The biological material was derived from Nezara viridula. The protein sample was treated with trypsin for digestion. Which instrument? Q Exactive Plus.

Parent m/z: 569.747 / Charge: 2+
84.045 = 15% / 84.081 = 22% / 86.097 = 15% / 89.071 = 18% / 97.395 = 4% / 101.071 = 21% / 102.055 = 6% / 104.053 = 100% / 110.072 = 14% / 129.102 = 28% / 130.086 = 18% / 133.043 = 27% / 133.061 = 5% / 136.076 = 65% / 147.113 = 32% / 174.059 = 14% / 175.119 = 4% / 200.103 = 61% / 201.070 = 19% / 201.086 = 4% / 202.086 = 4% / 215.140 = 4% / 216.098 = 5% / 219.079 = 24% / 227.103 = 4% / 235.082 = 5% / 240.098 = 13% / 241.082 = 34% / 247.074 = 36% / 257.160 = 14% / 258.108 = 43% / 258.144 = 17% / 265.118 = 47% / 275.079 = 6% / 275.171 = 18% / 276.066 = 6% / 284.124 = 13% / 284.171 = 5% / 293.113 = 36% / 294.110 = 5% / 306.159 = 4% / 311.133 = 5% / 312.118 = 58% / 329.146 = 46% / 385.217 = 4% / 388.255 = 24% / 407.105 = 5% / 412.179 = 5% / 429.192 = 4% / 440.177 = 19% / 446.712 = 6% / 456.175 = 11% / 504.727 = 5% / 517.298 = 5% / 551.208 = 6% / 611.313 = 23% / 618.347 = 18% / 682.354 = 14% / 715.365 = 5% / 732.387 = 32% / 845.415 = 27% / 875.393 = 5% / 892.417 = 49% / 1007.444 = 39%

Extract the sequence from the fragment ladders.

The precursor at m/z 569.747 with charge 2+ has a neutral mass of 1137.479 Da.

Series: y; read from: C-terminus; start: water plus a proton (19.018):
y1 147.113: +128.095 = K
y2 275.171: +128.058 = Q
y3 388.255: +113.084 = L/I
y4 517.298: +129.043 = E
y5 618.347: +101.049 = T
y6 732.387: +114.040 = N
y7 892.417: +160.030 = C(+57.02)
y8 1007.444: +115.027 = D
The whole peptide (MH+) lies 131.04 above the last y ion, matching M

b fragments, read from the N-terminus, starting with one proton (1.007):
b2 247.074: +246.067 = a gap that may be D + M (this step gives no order)
b3 407.105: +160.031 = C(+57.02)

The peptide in the match is MDC[Carbamidomethyl]NTELQK, at 1137.479 Da by calculation. The steps do not tell L from I, so the letters chosen there are not shown by the ladders.

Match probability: 99%
Identified fragments: imm E-H2O = 84.045, imm K-NH3 = 84.081, imm L/I = 86.097, imm Q = 101.071, imm E = 102.055, imm M = 104.053, y1-H2O+ = 129.102, y1-NH3+ = 130.086, imm C(cam) = 133.043, y1+ = 147.113, a2+ = 219.079, b2+ = 247.074, y2-H2O+ = 257.160, y2-NH3+ = 258.144, y2+ = 275.171, y3+ = 388.255, b3+ = 407.105, y7++ = 446.712, y4+ = 517.298, y5+ = 618.347, y6-NH3+ = 715.365, y6+ = 732.387, y7-NH3+ = 875.393, y7+ = 892.417, y8+ = 1007.444